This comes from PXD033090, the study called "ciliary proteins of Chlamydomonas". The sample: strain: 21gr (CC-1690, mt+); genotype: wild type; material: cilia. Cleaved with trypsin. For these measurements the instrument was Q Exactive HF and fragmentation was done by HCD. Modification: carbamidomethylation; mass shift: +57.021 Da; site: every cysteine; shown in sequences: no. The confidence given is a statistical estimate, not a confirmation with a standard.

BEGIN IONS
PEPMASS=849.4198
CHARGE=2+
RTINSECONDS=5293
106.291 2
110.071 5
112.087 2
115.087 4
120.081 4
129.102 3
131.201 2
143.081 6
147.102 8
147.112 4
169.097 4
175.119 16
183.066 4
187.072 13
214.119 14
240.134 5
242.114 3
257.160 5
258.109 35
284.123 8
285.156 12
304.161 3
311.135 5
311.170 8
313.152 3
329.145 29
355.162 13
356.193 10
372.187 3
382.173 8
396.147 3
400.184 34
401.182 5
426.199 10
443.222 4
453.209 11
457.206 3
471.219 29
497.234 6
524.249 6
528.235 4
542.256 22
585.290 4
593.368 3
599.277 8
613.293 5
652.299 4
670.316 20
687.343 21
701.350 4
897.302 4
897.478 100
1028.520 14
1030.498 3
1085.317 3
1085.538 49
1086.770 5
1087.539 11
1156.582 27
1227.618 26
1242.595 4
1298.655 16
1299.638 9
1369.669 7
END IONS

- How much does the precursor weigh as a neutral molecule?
  Applying (m/z − 1.00728) × 2 yields 1696.825 Da.

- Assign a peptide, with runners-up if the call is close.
  DAAAAAAAGMPLPTANER, 99%

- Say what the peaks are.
  y1 = 175.119, y2 = 304.161, y6 = 687.343, y8 = 897.478, y9 = 1028.520, y10 = 1085.538, y11 = 1156.582, y12 = 1227.618, y13 = 1298.655, b2 = 187.072, b3 = 258.109, b4 = 329.145, b5 = 400.184, b6 = 471.219, b7 = 542.256, b8 = 613.293, b9 = 670.316, y3-NH3 = 401.182, b4-H2O = 311.135, b5-H2O = 382.173, b6-H2O = 453.209, b7-H2O = 524.249, b9-H2O = 652.299, a5 = 372.187, a6 = 443.222, internal AA-CO = 115.087, internal AA = 143.081, internal AAA = 214.119, internal AAAA = 285.156, imm(R-NH3) = 112.087

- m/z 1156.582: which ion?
  m/z 1156.582, ion y11, the last 11 residues (AGMPLPTANER), charge 1+.